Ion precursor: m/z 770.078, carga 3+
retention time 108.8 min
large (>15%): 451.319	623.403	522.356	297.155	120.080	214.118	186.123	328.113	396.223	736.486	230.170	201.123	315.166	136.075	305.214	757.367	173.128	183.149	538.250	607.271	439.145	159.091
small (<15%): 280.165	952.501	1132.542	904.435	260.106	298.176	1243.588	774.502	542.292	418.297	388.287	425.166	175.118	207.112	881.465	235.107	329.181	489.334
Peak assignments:
- y1 +K[TMTpro], 451.32
- y2 +A, 522.36
- y3 +T, 623.40
- y4 +L, 736.49
- b2 +NV, 214.12
- b3 +T, 315.17
- b5 +VQ, 542.29
- b3-H2O, 297.16
- b4-H2O, 396.22
- a2, 186.12
- int VT-CO, 173.13
- int VT, 201.12
- int SF-CO, 207.11
- int SF, 235.11
- int MQ, 260.11
- int PIS-H2O, 280.17
- int PIS, 298.18
- int PDD, 328.11
- int TVQ, 329.18
- int PDDP, 425.17
- int PDDPI, 538.25
- imm F, 120.08
- cleaved tag, 305.21
Peptide matches: {"NVTVQPDDPISFMQLTAK[TMTpro]": 0.90}
Molecular formula: C96[13C]7H167N23[15N]2O32S
Calculated monoisotopic mass: 2307.2105 Da
Intensity explained: 75%
Bonds covered: 7 of 17
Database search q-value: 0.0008
Source protein: Coatomer subunit beta (Copb1, Q9JIF7)
Organism: Mus musculus
Order not fixed by the main ion series: N1-V2, V4-Q5, P6-Q14

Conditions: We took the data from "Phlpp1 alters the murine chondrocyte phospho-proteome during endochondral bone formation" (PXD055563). Biological source: Mus musculus. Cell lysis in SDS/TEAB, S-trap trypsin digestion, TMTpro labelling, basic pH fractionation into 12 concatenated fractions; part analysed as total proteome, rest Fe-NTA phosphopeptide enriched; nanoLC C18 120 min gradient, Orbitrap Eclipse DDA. The sample: material: chondrocytes; extract: total protein (unenriched); fraction: 03. Proteins were digested with trypsin.